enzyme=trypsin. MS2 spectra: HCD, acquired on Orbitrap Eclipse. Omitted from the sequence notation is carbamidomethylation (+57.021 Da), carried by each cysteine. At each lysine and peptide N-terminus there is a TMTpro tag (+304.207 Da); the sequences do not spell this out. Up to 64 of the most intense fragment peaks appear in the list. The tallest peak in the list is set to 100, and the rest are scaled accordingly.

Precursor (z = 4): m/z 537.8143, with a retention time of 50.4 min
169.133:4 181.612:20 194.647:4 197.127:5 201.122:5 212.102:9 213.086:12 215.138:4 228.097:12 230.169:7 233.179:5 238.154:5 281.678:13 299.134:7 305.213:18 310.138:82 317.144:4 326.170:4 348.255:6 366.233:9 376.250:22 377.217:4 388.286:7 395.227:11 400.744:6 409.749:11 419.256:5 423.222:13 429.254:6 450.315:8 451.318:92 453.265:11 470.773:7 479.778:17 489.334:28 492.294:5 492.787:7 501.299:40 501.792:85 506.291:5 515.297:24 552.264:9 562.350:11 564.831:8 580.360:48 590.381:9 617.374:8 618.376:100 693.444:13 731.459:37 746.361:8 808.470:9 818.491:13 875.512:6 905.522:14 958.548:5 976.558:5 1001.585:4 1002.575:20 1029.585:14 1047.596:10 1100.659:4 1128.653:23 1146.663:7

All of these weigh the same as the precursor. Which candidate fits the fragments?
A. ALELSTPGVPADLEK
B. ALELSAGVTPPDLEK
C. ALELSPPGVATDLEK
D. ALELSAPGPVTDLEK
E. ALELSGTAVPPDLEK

E; ALELSGTAVPPDLEK. Matches among the b and y ions: 10 for A, 14 for B, 9 for C, 9 for D and 17 for E.

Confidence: 99%
Fragment annotation:
169.133  internal VP-CO
197.127  internal VP
201.122  internal LS
213.086  internal PD
281.678  y(2)-H2O++
305.213  intact tag
310.138  internal PPD
317.144  internal SGTA
326.170  internal PDL
348.255  a(1)
376.250  b(1)
423.222  internal PPDL
451.318  y(1)
453.265  y(5)++
489.334  b(2)
492.787  y(6)-H2O++
501.792  y(6)++
552.264  internal PPDLE
562.350  y(2)-H2O
580.360  y(2)
590.381  a(3)
618.376  b(3)
693.444  y(3)
731.459  b(4)
808.470  y(4)
818.491  b(5)
875.512  b(6)
905.522  y(5)
958.548  b(7)-H2O
976.558  b(7)
1002.575  y(6)
1029.585  b(8)-H2O
1047.596  b(8)
1128.653  b(9)-H2O
1146.663  b(9)